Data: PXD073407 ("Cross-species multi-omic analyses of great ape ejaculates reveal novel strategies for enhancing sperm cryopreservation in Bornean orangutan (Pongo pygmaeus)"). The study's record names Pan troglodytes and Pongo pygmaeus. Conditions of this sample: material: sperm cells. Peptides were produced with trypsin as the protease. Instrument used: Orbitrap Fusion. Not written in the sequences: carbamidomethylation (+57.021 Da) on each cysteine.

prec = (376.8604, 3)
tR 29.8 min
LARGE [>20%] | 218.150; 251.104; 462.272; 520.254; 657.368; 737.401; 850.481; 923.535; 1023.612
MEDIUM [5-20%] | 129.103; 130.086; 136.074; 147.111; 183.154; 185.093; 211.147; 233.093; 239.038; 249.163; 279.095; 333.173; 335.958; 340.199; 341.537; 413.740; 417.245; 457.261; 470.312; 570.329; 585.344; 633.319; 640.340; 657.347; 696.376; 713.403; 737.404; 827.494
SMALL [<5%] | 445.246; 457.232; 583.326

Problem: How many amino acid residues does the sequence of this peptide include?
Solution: The peptide is 10 residues long.

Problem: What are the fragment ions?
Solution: 147.111 [y1 +K] | 218.150 [y2 +A] | 333.173 [y3 +D] | 583.326 [y5 +HL] | 640.340 [y6 +G] | 737.401 [y7 +P] | 850.481 [y8 +L] | 279.095 [b2 +DY] | 129.103 [y1-H2O] | 130.086 [y1-NH3] | 251.104 [a2] | 520.254 [internal-PGHLD] | 136.074 [immonium Y]

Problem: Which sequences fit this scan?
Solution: DYLPGHLDAK
Estimated probability: 0.99

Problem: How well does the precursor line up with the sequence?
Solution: Theoretical m/z = 376.8610, thus error = -1.6 ppm.

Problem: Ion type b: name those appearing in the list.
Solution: b2.

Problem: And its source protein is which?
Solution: Izumo sperm-oocyte fusion 1 (IZUMO1, H2QGS4, Pan troglodytes), residues 39 to 48 (not unique: other genes encoding it, 1).